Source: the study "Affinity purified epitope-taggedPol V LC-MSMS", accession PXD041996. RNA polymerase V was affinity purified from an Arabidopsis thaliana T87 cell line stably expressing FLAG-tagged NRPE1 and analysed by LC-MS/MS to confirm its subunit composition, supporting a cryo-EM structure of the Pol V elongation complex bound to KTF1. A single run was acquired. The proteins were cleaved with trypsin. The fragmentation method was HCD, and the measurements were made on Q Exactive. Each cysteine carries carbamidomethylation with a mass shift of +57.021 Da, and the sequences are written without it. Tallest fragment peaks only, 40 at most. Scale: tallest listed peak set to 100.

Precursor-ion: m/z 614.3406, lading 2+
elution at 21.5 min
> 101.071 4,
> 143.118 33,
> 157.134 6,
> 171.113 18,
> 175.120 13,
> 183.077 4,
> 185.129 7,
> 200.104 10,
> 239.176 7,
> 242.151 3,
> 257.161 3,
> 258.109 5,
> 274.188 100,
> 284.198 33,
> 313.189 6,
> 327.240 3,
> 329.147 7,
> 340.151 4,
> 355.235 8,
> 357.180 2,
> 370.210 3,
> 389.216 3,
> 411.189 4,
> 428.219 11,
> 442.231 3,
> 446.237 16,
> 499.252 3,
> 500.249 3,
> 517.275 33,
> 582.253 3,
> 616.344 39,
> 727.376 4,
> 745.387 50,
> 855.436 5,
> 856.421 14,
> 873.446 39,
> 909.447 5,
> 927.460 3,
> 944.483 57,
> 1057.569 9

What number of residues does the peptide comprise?
The peptide is 12 residues long.

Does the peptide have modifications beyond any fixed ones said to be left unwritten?
Modifications to report: none.

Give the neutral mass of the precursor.
It is 1226.667 Da, since (m/z − 1.00728) × 2 gives that value.

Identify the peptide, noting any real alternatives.
GIIAQEVAGDVR
Confidence: 0.99

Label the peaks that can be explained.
{"175.120": "y1", "274.188": "y2", "389.216": "y3", "446.237": "y4", "517.275": "y5", "616.344": "y6", "745.387": "y7", "873.446": "y8", "944.483": "y9", "1057.569": "y10", "171.113": "b2", "284.198": "b3", "355.235": "b4", "257.161": "y2-NH3", "500.249": "y5-NH3", "727.376": "y7-H2O", "855.436": "y8-H2O", "856.421": "y8-NH3", "927.460": "y9-NH3", "143.118": "a2", "327.240": "a4", "157.134": "internal IA-CO", "185.129": "internal IA", "200.104": "internal AQ", "258.109": "internal QE", "313.189": "internal IAQ", "329.147": "internal AQE", "357.180": "internal QEV", "442.231": "internal IAQE", "101.071": "imm(Q)"}

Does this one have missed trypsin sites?
None present.